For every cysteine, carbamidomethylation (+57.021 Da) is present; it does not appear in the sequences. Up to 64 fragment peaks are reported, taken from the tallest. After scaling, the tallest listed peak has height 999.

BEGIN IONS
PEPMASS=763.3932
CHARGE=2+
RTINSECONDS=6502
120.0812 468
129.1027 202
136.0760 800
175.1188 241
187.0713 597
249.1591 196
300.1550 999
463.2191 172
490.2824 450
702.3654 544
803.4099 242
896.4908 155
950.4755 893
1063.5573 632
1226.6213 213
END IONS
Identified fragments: 300.1550 [b3], 950.4755 [y8], 136.0760 [imm(Y)], 1063.5573 [y9], 187.0713 [b2], 702.3654 [y6], 120.0812 [imm(F)], 490.2824 [y4], 803.4099 [y7], 175.1188 [y1], 1226.6213 [y10], 463.2191 [b4]
Possible identities: {"DALYLFTPDIMAR": 0.80, "DALYIFTPDLMAR": 0.20}
I/L variants: identical fragment masses.
Neutral mass: 1524.772 Da

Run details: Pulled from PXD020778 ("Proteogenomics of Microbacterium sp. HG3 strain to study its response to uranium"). The sample analysed here came from Microbacterium sp. Conditions of this sample: strain: HG3. Cleavage enzyme: trypsin. Measurements were performed with Q Exactive HF as the instrument.